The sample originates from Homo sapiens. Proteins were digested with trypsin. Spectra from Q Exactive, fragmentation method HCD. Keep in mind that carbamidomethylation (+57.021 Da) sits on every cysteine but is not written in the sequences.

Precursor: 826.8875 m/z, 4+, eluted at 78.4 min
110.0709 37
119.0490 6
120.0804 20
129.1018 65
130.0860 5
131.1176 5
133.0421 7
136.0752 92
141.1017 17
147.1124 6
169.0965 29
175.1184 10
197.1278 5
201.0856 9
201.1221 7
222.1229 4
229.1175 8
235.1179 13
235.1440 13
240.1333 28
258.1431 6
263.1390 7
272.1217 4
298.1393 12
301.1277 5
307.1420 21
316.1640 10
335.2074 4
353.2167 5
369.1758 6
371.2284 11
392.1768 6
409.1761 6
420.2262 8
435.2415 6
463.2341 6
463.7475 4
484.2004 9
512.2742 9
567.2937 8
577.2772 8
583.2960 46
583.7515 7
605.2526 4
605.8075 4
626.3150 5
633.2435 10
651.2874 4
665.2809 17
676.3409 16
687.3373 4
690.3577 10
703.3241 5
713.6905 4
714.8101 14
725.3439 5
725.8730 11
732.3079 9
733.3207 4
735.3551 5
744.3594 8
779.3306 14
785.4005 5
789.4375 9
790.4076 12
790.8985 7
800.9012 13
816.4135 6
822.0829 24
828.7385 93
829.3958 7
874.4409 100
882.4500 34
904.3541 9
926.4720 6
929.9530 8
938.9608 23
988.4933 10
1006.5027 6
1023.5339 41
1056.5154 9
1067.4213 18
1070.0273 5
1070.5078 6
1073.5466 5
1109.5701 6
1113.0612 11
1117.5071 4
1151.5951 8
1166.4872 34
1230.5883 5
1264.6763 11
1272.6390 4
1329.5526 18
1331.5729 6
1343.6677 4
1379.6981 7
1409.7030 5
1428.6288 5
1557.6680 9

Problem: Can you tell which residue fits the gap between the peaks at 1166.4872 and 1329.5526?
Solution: Gap of 163.0654 observed, consistent with residue mass 163.0633 for tyrosine (Y).

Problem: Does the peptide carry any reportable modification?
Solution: Yes. To be listed: deamidation on N18.

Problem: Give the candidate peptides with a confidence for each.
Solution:
#1 NSMYHVGDYVYVEPAEAN[Deamidated]LQPHIVCIER [confident, 99%]

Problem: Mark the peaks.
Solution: {"175.1184": "y(1) +R", "577.2772": "y(4) +CIE", "676.3409": "y(5) +V", "789.4375": "y(6) +I", "926.4720": "y(7) +H", "463.7475": "y(7)^2", "1023.5339": "y(8) +P", "512.2742": "y(8)^2", "1151.5951": "y(9) +Q", "1264.6763": "y(10) +L", "1379.6981": "y(11) +N[Deamidated]", "690.3577": "y(11)^2", "725.8730": "y(12)^2 +A", "790.4076": "y(13)^2 +E", "874.4409": "y(15)^2 +PA", "583.2960": "y(15)^3", "938.9608": "y(16)^2 +E", "626.3150": "y(16)^3", "988.4933": "y(17)^2 +V", "1070.0273": "y(18)^2 +Y", "713.6905": "y(18)^3", "633.2435": "b(5)", "732.3079": "b(6) +V", "904.3541": "b(8) +GD", "1067.4213": "b(9) +Y", "1166.4872": "b(10) +V", "583.7515": "b(10)^2", "1329.5526": "b(11) +Y", "665.2809": "b(11)^2", "1428.6288": "b(12) +V", "714.8101": "b(12)^2", "1557.6680": "b(13) +E", "779.3306": "b(13)^2", "1006.5027": "y(8)-NH3", "567.2937": "y(9)-H2O^2", "929.9530": "y(16)-H2O^2", "605.2526": "a(5)", "141.1017": "int. PA-CO", "169.0965": "int. PA", "201.0856": "int. AE", "201.1221": "int. VE-CO", "229.1175": "int. VE", "235.1179": "int. PH", "235.1440": "int. YV-CO", "263.1390": "int. YV", "272.1217": "int. VGD", "298.1393": "int. EPA", "301.1277": "int. YH", "369.1758": "int. PAEA", "484.2004": "int. PAEAN[Deamidated]", "110.0709": "Imm-H", "133.0421": "Imm-C(cam)", "136.0752": "Imm-Y"}

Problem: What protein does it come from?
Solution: Protein polybromo-1 (PBRM1, Q86U86), residues 955 to 982.

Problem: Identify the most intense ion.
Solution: m/z 874.4409 = y(15)^2; the last 15 residues (PAEANLQPHIVCIER), charge 2+.